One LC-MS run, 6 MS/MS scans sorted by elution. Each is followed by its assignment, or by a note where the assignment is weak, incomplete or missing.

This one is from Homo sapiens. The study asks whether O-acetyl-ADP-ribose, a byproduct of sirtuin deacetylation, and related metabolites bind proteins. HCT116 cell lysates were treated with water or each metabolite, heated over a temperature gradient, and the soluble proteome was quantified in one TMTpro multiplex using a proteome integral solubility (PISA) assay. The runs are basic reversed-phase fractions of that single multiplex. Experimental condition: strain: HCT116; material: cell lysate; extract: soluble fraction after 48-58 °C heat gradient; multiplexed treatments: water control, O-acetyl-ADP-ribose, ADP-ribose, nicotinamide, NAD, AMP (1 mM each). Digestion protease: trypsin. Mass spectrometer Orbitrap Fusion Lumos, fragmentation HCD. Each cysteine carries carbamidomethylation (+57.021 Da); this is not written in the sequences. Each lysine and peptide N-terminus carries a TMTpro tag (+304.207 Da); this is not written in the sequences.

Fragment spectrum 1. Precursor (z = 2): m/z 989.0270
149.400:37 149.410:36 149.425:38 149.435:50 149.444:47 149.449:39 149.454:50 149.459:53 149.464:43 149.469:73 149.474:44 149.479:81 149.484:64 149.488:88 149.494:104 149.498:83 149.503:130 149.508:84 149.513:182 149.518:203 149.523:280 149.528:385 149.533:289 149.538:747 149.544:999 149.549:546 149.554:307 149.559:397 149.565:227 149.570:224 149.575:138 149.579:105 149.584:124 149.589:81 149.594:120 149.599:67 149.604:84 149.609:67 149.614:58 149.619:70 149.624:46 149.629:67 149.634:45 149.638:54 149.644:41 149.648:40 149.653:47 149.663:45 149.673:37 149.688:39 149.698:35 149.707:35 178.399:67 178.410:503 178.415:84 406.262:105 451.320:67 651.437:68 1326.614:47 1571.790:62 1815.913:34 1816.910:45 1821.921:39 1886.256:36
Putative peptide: TPSSCSSSLDSIK (prob. 0.90)
Fragment matches: b1 406.262, y1 451.320, y3 651.437, b10 1326.614, y12 1571.790

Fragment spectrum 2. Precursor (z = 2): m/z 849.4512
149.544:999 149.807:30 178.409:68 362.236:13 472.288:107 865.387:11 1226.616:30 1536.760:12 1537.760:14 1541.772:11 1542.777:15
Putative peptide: GPPQGCPLDPLSR (prob. 0.60)
Fragment matches: b1 362.236, y4 472.288, b9 1226.616

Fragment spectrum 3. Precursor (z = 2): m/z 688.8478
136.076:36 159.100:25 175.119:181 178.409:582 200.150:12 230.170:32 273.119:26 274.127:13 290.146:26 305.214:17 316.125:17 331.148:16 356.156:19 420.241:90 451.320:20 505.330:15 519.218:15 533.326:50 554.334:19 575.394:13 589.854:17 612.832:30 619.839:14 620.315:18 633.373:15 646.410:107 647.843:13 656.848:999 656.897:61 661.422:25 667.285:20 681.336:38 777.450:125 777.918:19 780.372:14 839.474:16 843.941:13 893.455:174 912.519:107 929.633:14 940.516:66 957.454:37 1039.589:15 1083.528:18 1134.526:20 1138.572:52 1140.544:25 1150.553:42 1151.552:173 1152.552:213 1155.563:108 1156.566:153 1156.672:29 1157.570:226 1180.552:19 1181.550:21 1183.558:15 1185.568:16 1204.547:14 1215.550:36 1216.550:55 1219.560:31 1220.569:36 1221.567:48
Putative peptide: DILMYM(ox)DR (prob. 0.99)
Fragment matches: Imm-Y 136.076, y1 175.119, y2-NH3 273.119, y2 290.146, cleaved tag 305.214, b1 420.241, a2 505.330, b2 533.326, b3 646.410, precursor-CH4SO^2+ 656.848, y5-CH4SO 667.285, b4 777.450, y6-CH4SO 780.372, y7-CH4SO 893.455, a5 912.519, b5 940.516, y7 957.454, b7-CH4SO 1138.572

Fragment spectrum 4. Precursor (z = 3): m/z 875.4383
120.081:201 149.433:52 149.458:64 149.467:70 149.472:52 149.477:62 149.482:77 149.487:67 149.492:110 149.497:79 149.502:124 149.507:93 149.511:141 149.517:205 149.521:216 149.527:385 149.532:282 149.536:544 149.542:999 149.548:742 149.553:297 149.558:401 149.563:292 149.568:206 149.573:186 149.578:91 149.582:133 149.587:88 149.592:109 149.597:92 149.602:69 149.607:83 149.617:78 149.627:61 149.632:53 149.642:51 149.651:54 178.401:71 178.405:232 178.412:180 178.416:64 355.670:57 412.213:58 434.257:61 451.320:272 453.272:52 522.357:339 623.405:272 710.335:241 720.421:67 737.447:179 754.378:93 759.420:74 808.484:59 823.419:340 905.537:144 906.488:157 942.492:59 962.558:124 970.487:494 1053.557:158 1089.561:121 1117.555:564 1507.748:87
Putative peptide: EM(ox)ELFFPSSGGCGPANTAK (prob. 0.99)
Fragment matches: Imm-F 120.081, b1 434.257, y1 451.320, y6^2+ 453.272, y2 522.357, y3 623.405, b3 710.335, y4-NH3 720.421, y4 737.447, y13^2+ 754.378, b4-CH4SO 759.420, y5 808.484, b4 823.419, y6 905.537, b5-CH4SO 906.488, a5 942.492, y7 962.558, b5 970.487, b6-CH4SO 1053.557, a6 1089.561, b6 1117.555, y13 1507.748

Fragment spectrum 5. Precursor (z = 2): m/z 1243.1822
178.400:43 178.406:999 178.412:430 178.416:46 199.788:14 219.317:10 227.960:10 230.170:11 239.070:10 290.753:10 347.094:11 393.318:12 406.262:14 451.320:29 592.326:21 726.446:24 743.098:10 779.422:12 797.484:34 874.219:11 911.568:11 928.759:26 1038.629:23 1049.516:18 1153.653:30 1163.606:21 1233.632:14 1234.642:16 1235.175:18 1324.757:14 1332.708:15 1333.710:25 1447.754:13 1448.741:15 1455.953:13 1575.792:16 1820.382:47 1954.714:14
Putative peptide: TGESQNQLAVDQIAFQK (prob. 0.90)
Fragment matches: b1 406.262, y1 451.320, b3 592.326, y3 726.446, y4 797.484, y6 1038.629, b7 1049.516, y7 1153.653, b9 1233.632, b9 M+1 1234.642, b10 1332.708, b10 M+1 1333.710, b12 1575.792

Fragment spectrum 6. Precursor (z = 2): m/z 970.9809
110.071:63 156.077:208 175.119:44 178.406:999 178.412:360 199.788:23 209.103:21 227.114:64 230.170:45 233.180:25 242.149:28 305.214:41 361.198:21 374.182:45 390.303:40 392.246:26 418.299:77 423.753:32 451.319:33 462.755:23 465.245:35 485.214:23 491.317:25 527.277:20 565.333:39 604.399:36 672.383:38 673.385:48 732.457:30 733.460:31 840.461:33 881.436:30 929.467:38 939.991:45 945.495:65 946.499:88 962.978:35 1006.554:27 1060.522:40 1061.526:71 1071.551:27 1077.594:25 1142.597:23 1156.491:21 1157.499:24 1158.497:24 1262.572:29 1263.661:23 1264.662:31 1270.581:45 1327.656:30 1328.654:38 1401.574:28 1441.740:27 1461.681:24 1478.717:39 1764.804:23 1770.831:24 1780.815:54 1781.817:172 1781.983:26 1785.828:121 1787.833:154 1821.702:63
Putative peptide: CTLSDDCIPLTWR (prob. 0.90)
Fragment matches: y1 175.119, cleaved tag 305.214, y2 361.198, b1 465.245, y5 672.383, b5 881.436, y7 945.495, y8 1060.522, b7 1156.491, b7 M+1 1157.499, b7 M+2 1158.497, y10 1262.572